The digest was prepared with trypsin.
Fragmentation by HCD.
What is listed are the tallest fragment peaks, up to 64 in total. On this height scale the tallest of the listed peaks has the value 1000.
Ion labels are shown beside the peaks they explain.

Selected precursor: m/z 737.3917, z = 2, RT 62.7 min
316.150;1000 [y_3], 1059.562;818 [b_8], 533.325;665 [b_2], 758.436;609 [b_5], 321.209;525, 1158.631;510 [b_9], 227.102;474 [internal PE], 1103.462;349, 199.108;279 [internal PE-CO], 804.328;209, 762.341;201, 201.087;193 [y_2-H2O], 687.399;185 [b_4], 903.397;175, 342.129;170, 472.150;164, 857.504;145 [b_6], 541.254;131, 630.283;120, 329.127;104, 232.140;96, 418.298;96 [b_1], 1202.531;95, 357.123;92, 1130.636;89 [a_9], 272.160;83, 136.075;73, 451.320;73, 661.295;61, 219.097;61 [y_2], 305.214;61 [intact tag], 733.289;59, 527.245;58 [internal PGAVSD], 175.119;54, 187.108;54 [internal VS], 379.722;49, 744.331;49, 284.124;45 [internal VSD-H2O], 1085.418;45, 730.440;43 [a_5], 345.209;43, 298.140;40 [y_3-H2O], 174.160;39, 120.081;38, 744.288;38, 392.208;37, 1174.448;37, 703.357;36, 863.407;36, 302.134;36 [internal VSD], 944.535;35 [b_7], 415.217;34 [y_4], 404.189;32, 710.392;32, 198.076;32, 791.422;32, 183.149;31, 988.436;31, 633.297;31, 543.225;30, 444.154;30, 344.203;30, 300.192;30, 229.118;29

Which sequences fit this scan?
1. [TMTpro]-LDPGAVSDVPEA (secure)

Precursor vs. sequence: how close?
Referenced to the computed m/z of 737.3914, the error is +0.4 ppm.